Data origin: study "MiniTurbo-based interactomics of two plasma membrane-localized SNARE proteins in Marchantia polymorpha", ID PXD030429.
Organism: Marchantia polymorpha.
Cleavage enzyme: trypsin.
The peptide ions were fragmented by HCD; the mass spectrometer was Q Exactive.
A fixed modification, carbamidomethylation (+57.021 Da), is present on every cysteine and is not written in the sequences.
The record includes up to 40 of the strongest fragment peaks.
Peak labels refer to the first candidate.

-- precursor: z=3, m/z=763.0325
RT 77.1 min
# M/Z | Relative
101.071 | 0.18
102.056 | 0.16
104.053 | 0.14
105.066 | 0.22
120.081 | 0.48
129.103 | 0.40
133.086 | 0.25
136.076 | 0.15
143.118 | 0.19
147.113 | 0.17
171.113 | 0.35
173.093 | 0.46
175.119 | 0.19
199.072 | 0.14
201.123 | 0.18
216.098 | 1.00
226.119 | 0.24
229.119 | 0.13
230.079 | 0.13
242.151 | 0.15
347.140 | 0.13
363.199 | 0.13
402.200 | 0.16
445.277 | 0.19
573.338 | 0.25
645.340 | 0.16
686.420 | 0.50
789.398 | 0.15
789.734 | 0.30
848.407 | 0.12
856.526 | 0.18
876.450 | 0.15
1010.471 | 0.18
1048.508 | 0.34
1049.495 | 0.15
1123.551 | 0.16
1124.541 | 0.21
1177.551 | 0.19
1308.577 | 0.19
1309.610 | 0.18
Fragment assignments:
y1: 147.113
y4: 445.277
y5: 573.338
y6: 686.420
y8: 856.526
b2: 230.079
y1-H2O: 129.103
y2-NH3: 201.123
immonium Q: 101.071
immonium E: 102.056
immonium F: 120.081
Top candidate: (+43.01)-DATEVTHEDFNEGIIQVQAK, probability 35%; or something else, probability 65%
Precursor neutral mass: 2286.076 Da